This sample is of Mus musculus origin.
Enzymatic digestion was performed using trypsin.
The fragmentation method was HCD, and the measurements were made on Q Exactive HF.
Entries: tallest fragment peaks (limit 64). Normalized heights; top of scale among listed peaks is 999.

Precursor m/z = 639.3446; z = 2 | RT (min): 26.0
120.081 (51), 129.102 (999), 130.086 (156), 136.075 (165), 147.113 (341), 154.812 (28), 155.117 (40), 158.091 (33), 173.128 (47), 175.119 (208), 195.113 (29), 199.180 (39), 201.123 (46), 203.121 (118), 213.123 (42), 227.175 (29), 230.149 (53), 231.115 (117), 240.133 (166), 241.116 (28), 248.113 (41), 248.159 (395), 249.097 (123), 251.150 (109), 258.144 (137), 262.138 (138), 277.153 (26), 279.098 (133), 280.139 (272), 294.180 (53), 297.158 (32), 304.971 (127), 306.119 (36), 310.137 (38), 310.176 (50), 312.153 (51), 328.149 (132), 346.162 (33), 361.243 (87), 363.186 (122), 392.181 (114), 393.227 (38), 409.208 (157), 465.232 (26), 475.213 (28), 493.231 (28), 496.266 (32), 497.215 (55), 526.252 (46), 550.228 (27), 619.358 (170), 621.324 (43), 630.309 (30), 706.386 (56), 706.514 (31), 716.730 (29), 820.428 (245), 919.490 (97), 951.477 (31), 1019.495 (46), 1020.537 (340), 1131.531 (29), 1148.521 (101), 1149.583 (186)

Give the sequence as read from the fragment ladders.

For the precursor at m/z 639.3446 in charge state 2+, the neutral mass is 1276.675 Da.

y series, read from the C-terminus, beginning at water plus a proton (19.018):
y1 175.119: +156.101 = R
y? 619.358: +444.239 = a gap (residues unknown)
y? 706.386: +87.028 = S
y? 820.428: +114.042 = N
y? 919.490: +99.062 = V
y? 1020.537: +101.047 = T
y? 1149.583: +129.046 = E
Subtracting the last y ion from MH+: 128.10 = K

Partial sequence: KETVNS[444.239]R.

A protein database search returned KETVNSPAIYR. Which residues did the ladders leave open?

444.239: PAIY, 444.237 by calculation
Total: 1276.678 Da calculated, 1276.675 Da from the precursor.

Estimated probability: 0.99
Matched peaks:
| m/z | ion |
|---|---|
| 136.075 | imm. Y |
| 158.091 | y1-17 |
| 175.119 | y1 |
| 230.149 | a2 |
| 240.133 | b2-18 |
| 241.116 | b2-17 |
| 258.144 | b2 |
| 310.176 | y5(2+) |
| 619.358 | y5 |
| 706.386 | y6 |
| 820.428 | y7 |
| 919.490 | y8 |
| 1020.537 | y9 |
| 1149.583 | y10 |